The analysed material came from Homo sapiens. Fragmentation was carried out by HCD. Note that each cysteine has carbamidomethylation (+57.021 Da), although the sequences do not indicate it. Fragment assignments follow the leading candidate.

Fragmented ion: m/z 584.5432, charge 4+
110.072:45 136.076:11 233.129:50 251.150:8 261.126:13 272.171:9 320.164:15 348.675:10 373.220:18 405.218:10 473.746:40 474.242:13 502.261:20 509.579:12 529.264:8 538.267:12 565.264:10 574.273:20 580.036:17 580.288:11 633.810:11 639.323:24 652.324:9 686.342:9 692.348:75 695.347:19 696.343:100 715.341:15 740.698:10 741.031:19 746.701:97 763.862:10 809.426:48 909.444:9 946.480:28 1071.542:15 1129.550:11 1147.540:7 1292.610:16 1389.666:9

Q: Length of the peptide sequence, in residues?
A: 20 residues.

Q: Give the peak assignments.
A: 696.343 y6, 746.701 y19³⁺, 692.348 y18³⁺, 233.129 a2, 809.426 y7, 110.072 imm H, 473.746 y8²⁺, 639.323 y5, 574.273 b10²⁺, 502.261 y4, 373.220 y3, 580.036 parent-H2O⁴⁺, 320.164 y5²⁺, 261.126 b2, 538.267 y9²⁺, 509.579 b13³⁺, 580.288 parent-NH3⁴⁺, 136.076 imm Y, 405.218 y7²⁺, 348.675 y6²⁺, 565.264 b10-H2O²⁺, 763.862 b13²⁺, 272.171 y2, 909.444 y16²⁺, 1389.666 b12, 251.150 int. HL, 529.264 y9-H2O²⁺, 1147.540 b10

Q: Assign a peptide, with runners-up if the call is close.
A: PYTRPTETSNLEHLGHETPR (confident)

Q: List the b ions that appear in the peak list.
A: b2, b10, b12 and b13.